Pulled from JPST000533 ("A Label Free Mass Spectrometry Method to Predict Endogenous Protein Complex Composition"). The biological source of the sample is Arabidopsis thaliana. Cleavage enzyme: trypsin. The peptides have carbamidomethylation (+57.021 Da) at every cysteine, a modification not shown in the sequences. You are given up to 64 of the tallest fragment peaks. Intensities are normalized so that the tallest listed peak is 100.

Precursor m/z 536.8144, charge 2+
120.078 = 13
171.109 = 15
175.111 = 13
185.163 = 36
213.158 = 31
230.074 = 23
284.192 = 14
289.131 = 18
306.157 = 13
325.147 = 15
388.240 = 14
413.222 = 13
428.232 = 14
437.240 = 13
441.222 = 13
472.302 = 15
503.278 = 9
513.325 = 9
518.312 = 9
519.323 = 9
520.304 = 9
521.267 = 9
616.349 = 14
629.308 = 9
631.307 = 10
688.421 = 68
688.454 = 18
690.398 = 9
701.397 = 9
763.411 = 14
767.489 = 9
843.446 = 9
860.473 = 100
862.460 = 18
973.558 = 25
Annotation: 306.157 (y2) | 518.312 (y4) | 688.421 (y6) | 860.473 (y8) | 973.558 (y9) | 213.158 (b2) | 289.131 (y2-NH3) | 843.446 (y8-NH3) | 185.163 (a2)
Leading candidate: VLGDGLLVMR (99%)
Mods: none | Molecular formula: C47H85N13O13S | Theoretical neutral mass: 1071.6111 Da | Precursor mass error: +3.0 ppm | Share of listed intensity explained: 48% | Bond coverage: 5 of 9 | Measured neutral mass: 1071.614 Da | Order taken from the database: G3-D4, G5-L6, L7-V8, M9-R10